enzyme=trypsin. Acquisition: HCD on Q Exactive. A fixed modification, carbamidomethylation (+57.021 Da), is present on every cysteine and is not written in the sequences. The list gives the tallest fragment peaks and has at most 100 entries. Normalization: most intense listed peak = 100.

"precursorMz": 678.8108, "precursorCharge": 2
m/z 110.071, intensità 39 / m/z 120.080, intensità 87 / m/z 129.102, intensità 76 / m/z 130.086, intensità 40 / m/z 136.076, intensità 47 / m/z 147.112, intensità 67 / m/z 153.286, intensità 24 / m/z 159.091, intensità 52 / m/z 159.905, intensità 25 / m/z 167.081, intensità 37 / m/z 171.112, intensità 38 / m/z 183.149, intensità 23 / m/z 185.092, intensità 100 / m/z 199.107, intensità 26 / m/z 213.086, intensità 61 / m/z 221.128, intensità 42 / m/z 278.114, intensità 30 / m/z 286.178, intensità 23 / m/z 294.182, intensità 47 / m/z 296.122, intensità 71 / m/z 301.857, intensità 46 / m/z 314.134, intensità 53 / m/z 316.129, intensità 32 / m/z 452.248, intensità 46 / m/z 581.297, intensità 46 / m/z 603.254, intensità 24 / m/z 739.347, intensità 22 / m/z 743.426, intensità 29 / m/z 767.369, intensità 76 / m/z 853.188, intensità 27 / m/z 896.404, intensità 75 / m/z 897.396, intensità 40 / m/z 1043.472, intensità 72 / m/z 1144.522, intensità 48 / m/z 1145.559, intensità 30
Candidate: DPTFEWESAFK [confident]
PTMs: none | Molecular formula: C64H85N13O20 | Matched intensity: 69% | Stretches of unproven order: D1-P2, S8-A9
Ions assigned: 147.112 y1 | 294.182 y2 | 452.248 y4 | 581.297 y5 | 767.369 y6 | 896.404 y7 | 1043.472 y8 | 1144.522 y9 | 213.086 b2 | 314.134 b3 | 129.102 y1-H2O | 130.086 y1-NH3 | 296.122 b3-H2O | 185.092 a2 | 171.112 int. PT-CO | 199.107 int. PT | 316.129 int. EW | 120.080 F immonium | 159.091 W immonium